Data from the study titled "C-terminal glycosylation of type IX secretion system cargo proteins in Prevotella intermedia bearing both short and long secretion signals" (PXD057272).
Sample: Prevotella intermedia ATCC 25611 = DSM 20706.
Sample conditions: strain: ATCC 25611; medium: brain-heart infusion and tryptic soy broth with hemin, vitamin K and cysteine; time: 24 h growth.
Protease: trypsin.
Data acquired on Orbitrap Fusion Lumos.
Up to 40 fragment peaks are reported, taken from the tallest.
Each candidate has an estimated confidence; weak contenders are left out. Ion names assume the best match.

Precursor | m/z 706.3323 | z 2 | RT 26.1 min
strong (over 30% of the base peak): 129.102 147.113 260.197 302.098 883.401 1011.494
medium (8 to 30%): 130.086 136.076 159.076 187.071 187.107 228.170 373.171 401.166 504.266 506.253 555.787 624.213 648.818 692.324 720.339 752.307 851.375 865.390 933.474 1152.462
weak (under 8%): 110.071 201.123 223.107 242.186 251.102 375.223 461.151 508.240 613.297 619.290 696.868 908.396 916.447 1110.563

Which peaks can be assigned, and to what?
{"147.11": "y1 +K", "260.20": "y2 +L", "375.22": "y3 +D", "504.27": "y4 +E", "619.29": "y5 +D", "720.34": "y6 +T", "883.40": "y7 +Y", "1011.49": "y8 +K", "506.25": "y8++", "1110.56": "y9 +V", "555.79": "y9++", "613.30": "y10++ +D", "648.82": "y11++ +A", "187.07": "b2 +DA", "302.10": "b3 +D", "401.17": "b4 +V", "692.32": "b6 +KY", "908.40": "b8 +TD", "1152.46": "b10 +ED", "129.10": "y1-H2O", "130.09": "y1-NH3", "242.19": "y2-H2O", "865.39": "y7-H2O", "159.08": "a2", "373.17": "a4", "228.17": "VK internal", "461.15": "TDED internal", "508.24": "KYTD internal", "136.08": "imm(Y)"}

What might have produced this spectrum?
DADVKYTDEDLK (near certain, 99%)

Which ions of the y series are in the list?
y1, y2, y3, y4, y5, y6, y7, y8, y9, y10 and y11.